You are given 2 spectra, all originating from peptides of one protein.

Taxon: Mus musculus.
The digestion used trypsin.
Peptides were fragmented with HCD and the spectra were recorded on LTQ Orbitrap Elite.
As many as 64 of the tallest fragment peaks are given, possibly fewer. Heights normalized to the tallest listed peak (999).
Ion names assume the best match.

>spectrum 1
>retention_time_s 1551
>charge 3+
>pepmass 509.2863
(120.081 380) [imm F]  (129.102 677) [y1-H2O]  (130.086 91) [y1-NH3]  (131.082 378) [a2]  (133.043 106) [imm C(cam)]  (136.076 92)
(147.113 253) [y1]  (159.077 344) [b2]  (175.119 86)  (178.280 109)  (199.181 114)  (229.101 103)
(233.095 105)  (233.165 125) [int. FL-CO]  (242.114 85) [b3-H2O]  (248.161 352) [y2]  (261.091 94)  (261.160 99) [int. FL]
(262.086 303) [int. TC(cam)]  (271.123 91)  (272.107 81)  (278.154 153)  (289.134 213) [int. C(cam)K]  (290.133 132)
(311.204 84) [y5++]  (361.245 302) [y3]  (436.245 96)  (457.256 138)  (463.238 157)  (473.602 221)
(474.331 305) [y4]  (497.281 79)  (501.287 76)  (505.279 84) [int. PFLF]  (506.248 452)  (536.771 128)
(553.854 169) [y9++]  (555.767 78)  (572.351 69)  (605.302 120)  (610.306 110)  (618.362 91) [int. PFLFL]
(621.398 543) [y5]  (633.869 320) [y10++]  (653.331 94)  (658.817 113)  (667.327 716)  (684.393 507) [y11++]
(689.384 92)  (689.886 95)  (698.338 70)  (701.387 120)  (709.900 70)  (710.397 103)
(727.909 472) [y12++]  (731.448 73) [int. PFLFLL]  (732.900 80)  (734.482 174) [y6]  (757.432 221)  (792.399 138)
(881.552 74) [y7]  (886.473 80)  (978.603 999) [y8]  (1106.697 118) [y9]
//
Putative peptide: ASTC(cam)KPFLFLLTK
ID confidence: almost certain, 99%

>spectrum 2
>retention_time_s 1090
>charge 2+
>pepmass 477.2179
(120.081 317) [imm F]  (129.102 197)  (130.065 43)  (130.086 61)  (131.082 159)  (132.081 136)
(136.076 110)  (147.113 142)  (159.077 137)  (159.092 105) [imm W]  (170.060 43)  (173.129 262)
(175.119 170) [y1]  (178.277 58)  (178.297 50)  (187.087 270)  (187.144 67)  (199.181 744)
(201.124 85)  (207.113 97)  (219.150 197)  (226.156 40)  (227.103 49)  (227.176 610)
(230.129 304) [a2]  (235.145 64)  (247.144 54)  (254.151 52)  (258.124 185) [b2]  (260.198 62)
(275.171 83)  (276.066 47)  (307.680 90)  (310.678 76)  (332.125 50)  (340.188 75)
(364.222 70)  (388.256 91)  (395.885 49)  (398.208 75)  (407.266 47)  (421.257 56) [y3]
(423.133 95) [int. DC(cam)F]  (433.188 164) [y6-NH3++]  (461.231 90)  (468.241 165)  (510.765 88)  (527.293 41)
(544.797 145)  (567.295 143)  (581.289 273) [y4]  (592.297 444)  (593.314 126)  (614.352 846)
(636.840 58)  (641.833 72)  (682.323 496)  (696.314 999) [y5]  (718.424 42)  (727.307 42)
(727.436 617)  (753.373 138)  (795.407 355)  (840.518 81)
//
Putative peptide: AWDC(cam)FVR
ID confidence: almost certain, 98%

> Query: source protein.
Serine/threonine-protein kinase ATR (Atr, Q9JKK8).